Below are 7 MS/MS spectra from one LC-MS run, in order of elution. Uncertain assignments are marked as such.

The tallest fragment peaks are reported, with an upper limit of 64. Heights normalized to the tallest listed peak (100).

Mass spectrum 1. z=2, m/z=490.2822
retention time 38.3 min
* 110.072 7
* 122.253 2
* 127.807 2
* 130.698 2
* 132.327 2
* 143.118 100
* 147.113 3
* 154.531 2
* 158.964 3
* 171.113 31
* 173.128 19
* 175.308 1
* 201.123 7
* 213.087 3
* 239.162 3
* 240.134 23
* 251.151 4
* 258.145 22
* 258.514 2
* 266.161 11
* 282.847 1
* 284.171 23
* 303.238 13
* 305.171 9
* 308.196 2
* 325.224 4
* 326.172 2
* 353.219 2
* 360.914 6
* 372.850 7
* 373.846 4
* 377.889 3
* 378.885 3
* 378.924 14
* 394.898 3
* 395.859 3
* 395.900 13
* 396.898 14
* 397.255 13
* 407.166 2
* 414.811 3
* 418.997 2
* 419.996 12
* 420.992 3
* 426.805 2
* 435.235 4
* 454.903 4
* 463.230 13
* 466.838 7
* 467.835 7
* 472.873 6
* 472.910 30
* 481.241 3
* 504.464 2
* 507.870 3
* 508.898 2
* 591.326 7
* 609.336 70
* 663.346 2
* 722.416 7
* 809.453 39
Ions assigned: {"110.072": "imm(H)", "143.118": "a2", "147.113": "y1", "171.113": "b2", "173.128": "int IS-CO", "201.123": "int IS", "213.087": "int PD", "240.134": "b3-H2O", "251.151": "int IH", "258.145": "b3", "266.161": "y2-H2O", "284.171": "y2", "305.171": "y5^2", "326.172": "int LPD", "353.219": "b4-H2O", "397.255": "y3", "463.230": "int PDIH", "591.326": "y5-H2O", "609.336": "y5", "722.416": "y6", "809.453": "y7"}
Ranking:
1. GISLPDIHK [high]
Mods: none
Protein: Large ribosomal subunit protein bL9 (rplI, P42352)
Observed mass: 978.550 Da

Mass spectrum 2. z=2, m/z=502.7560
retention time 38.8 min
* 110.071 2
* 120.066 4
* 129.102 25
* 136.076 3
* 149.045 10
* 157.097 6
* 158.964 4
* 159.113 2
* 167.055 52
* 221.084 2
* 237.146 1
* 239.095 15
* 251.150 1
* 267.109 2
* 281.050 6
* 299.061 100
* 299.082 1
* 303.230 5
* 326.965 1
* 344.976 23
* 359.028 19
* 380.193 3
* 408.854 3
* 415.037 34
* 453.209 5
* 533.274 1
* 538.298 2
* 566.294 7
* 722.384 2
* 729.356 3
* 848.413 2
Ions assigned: {"110.071": "imm(H)", "120.066": "y1", "129.102": "a2", "136.076": "imm(Y)", "157.097": "b2", "533.274": "y4", "722.384": "b7", "848.413": "y7"}
Ranking:
1. GVSVEHLYT [fairly high]
Mods: none
Protein: Small ribosomal subunit protein uS5 (rpsE, P73304)
Observed mass: 1003.497 Da

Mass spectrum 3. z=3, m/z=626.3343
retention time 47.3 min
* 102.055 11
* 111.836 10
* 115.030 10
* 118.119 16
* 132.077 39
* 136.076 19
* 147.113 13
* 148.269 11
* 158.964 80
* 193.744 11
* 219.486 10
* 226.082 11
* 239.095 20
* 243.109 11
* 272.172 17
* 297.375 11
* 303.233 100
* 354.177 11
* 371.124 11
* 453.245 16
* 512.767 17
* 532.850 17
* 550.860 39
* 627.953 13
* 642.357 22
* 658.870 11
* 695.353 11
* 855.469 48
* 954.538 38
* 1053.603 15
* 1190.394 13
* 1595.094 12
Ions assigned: {"102.055": "imm(E)", "226.082": "b2-NH3", "243.109": "b2", "272.172": "y2", "354.177": "int QPAG", "453.245": "int PAGQV", "642.357": "y5", "695.353": "b7", "855.469": "y7", "954.538": "y8", "1053.603": "y9"}
Ranking:
1. NQPAGQVEVVNVQELPR [fairly high]
Mods: none
Protein: Slr0013 protein (slr0013, Q55671)
Observed mass: 1875.981 Da

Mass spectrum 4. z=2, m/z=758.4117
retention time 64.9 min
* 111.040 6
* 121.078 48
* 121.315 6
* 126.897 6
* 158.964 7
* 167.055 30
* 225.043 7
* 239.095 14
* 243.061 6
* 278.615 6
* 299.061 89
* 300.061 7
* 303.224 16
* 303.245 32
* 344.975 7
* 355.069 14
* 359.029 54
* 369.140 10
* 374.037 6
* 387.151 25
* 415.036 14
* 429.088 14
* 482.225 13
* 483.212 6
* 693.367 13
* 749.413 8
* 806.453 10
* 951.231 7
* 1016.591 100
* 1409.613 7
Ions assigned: {"369.140": "b3-H2O", "387.151": "b3", "482.225": "b4-H2O", "483.212": "b4-NH3", "693.367": "y6", "749.413": "precursor-H2O^2", "806.453": "y7", "1016.591": "y9"}
Ranking:
1. QEELPIIGNFSLR [fairly high]
Mods: none
Protein: Trigger factor (tig, Q55511)
Observed mass: 1514.809 Da

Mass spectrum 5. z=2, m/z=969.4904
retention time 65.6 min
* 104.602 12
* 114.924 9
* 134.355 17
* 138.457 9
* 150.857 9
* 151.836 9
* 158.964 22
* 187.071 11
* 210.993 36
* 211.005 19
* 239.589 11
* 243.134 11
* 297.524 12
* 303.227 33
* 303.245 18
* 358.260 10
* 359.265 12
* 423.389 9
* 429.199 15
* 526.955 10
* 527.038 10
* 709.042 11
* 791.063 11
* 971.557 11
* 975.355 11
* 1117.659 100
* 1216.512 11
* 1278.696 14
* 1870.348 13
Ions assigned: {"243.134": "b2", "359.265": "y3", "429.199": "b4", "1117.659": "y11"}
Ranking:
1. ELGETMC[Carbamidomethyl]PGSSALFVLVK [low]
Observed mass: 1936.966 Da

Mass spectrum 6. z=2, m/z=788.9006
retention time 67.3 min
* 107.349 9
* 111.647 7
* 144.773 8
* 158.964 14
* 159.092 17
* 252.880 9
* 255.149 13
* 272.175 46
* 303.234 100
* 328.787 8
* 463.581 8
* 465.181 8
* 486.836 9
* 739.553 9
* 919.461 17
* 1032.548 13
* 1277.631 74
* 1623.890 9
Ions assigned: {"159.092": "imm(W)", "272.175": "a2", "919.461": "y7", "1032.548": "y8", "1277.631": "y11"}
Ranking:
1. WLGGMLTNWETIR [fairly high]
Mods: none
Protein: Small ribosomal subunit protein uS2 (rpsB, P74071)
Observed mass: 1575.787 Da

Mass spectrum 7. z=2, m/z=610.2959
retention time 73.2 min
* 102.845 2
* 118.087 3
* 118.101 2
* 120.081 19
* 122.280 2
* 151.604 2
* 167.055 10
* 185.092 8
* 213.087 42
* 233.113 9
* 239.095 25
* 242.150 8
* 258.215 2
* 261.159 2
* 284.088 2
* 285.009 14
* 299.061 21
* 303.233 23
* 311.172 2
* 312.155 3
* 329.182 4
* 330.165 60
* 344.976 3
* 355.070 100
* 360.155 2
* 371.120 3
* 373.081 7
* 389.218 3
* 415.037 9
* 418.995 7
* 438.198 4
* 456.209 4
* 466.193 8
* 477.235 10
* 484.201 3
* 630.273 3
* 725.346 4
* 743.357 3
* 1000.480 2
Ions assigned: {"118.087": "y1", "120.081": "imm(F)", "233.113": "y2", "284.088": "b3-H2O", "311.172": "int SIQ-H2O", "312.155": "y3-H2O", "329.182": "int SIQ", "330.165": "y3", "360.155": "int FPD", "371.120": "b4-H2O", "389.218": "int QLF", "477.235": "y4", "484.201": "b5-H2O", "630.273": "b6", "725.346": "b7-H2O", "743.357": "b7"}
Ranking:
1. EGDSIQLFPDV [high]
Mods: none
Protein: Large ribosomal subunit protein uL23 (rplW, P73318)
Observed mass: 1218.577 Da

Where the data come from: The sample is from Synechocystis sp. PCC 6803. The study examines how chlorophyll synthase (ChlG) associates with Ycf39 and the high-light-inducible proteins HliC and HliD during photosystem II biogenesis in Synechocystis. FLAG-tagged ChlG complexes were pulled down from thylakoid membranes and quantified by mass spectrometry against 15N-labelled artificial protein standards. The deposited runs are two replicate pulldowns from the HliC knock-out strain after a shift to high light. Thylakoid membranes solubilized with dodecyl-maltoside and glycol-diosgenin; anti-FLAG immunoaffinity purification of FLAG-ChlG; eluate spiked with 15N-labelled concatenated peptide standard; Lys-C/trypsin digestion; LC-MS/MS on Q Exactive HF. Sample details: strain: FLAG-ChlG/ΔchlG/ΔhliC; genotype: FLAG-tagged ChlG, chlG deletion, hliC knockout; material: thylakoid membranes; treatment: high light (300 µmol photons m-2 s-1); time: 2 h high light; medium: BG11; extract: anti-FLAG pulldown of FLAG-ChlG complexes. Enzymatic digestion was performed using trypsin. Measured on Q Exactive HF.